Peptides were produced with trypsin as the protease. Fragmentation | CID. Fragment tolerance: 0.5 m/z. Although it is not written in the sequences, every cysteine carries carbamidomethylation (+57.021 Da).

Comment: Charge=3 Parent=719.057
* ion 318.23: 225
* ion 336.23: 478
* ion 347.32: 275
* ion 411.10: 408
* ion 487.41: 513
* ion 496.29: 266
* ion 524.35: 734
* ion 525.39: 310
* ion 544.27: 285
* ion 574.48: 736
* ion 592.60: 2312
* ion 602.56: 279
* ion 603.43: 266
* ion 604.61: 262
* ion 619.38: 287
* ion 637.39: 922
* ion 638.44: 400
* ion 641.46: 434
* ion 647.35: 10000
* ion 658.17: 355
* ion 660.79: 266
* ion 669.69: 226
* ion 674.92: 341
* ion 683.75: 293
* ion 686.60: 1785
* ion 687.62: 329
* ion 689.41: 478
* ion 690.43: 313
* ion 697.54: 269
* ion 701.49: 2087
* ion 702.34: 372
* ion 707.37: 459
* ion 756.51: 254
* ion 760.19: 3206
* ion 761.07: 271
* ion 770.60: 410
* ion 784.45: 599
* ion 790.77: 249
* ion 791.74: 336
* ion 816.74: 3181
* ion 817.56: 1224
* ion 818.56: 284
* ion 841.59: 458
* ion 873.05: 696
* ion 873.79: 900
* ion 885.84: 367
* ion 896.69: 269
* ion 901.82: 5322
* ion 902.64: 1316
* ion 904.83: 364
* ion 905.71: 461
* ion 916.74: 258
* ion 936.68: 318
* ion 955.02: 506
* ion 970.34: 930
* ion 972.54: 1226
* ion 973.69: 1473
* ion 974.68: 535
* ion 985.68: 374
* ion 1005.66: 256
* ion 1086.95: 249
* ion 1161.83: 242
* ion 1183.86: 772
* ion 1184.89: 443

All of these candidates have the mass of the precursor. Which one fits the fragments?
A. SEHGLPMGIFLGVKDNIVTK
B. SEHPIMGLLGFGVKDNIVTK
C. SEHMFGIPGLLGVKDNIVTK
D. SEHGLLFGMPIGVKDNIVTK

D

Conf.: almost certain
Peak annotations: b3-H2O = 336.23; y3 = 347.32; b5 = 524.35; b5 M+1 = 525.39; y5 = 574.48; y11(2+) = 592.60; b6-H2O = 619.38; b6 = 637.39; b6 M+1 = 638.44; y18(3+) = 647.35; y13(2+) = 686.60; y6 = 689.41; y14(2+) = 760.19; b7 = 784.45; y15(2+) = 816.74; y7 = 817.56; y7 M+1 = 818.56; b8 = 841.59; y16(2+) = 873.05; y17(2+) = 901.82; y8 = 916.74; y18(2+) = 970.34; b9 = 972.54; y9 = 973.69; y9 M+1 = 974.68; y11 = 1183.86; y11 M+1 = 1184.89